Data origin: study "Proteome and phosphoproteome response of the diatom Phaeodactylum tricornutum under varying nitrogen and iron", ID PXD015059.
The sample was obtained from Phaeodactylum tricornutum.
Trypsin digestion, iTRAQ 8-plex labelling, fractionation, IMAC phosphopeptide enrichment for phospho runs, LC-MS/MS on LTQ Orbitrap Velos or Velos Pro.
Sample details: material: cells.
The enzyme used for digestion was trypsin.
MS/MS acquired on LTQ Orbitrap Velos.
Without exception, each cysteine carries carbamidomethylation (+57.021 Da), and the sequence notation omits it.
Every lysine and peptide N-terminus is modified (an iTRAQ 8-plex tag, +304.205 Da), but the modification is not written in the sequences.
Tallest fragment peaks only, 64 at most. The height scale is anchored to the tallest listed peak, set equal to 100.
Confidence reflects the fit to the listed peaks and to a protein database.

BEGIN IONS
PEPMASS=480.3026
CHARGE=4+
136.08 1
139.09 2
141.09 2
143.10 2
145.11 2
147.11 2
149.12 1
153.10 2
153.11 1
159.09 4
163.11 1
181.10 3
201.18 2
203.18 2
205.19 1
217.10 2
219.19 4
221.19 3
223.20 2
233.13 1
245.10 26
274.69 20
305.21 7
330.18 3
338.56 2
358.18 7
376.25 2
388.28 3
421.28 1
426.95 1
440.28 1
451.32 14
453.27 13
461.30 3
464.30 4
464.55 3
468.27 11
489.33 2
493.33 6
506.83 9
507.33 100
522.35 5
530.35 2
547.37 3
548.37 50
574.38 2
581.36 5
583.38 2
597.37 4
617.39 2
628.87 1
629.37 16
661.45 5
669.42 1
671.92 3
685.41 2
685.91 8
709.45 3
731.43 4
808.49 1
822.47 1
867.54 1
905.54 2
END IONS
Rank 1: YIKPM(ox)LPK (prob. 0.99)
Modifications: oxidation on M5 | Theoretical neutral mass: 1917.1890 Da | Error: -4.0 ppm | Matched intensity: 75% | Backbone bonds with an ion: 7 of 7 | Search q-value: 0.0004 | From protein: Mg-protoporphyrin IX chelatase (PHATRDRAFT_50740, B7FTA2) | Species: Phaeodactylum tricornutum | Observed mass: 1917.181 Da
Marked peaks: imm. Y 136.08, PM(ox)-CO internal 217.10, PM(ox) internal 245.10, y2++ 274.69, intact tag 305.21, PM(ox)L internal 358.18, y5-CH4SO++ 421.28, a1 440.28, y1 451.32, y5++ 453.27, prec-CH4SO++++ 464.30, prec-CH4SO++++ isotope 464.55, b1 468.27, b3++ 507.33, y2-H2O 530.35, y2 548.37, b2 581.36, b5++ 629.37, y3 661.45, y6++ 669.42, b6++ 685.91, y4 808.49, y5 905.54